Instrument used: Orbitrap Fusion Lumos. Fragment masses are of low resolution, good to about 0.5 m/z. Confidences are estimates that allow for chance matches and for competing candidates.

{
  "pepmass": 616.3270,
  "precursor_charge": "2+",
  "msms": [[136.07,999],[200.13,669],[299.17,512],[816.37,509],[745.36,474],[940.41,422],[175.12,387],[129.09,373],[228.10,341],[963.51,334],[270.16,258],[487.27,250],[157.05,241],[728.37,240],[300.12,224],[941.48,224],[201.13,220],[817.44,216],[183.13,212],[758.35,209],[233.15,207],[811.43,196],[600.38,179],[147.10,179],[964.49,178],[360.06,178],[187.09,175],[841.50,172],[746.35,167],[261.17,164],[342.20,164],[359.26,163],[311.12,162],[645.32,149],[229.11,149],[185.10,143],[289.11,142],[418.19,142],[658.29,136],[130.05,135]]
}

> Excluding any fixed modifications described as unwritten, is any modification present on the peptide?
Yes, the following: oxidation on M4.

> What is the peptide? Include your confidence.
NIEM(ox)QLQAIR
Assignment confidence: 99%

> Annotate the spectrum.
157.05 y_1-H2O | 175.12 y_1 | 200.13 a_2 | 228.10 b_2 | 270.16 y_2-H2O | 342.20 y_3-NH3 | 359.26 y_3 | 487.27 y_4 | 600.38 y_5 | 728.37 y_6 or b_6-NH3 | 745.36 b_6 | 746.35 b_6 iso1

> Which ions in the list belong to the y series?
y1, y3, y4 and y5.

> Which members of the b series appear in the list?
b2 and b6.

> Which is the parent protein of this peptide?
Cilia- and flagella-associated protein 36 (Cfap36, Q4V8E4), residues 117 to 126.